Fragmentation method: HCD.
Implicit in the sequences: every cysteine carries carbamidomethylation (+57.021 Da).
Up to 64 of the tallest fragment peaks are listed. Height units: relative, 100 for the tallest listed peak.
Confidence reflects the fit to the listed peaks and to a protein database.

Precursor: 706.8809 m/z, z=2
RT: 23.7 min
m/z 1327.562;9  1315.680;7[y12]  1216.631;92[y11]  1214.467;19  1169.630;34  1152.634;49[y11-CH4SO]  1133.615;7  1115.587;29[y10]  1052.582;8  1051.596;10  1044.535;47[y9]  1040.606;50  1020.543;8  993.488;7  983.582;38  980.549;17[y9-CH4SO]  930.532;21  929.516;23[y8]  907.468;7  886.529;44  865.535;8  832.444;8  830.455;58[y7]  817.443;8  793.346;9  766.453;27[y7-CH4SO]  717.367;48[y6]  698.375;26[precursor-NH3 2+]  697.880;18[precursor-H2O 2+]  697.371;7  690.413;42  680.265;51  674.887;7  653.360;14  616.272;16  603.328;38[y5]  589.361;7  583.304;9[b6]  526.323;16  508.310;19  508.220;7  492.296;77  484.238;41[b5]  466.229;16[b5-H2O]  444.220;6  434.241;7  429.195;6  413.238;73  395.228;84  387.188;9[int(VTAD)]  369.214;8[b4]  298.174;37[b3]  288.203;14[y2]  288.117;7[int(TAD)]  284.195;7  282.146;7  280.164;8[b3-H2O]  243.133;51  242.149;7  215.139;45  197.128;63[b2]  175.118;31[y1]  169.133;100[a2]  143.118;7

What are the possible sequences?
PVTADVINPM[Oxidation]ALR (prob. 0.99)

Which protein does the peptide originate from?
U4/U6.U5 tri-snRNP-associated protein 1 (SART1, O43290), residues 150 to 162.

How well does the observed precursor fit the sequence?
By calculation the m/z is 706.8819, which means an error of -1.5 ppm.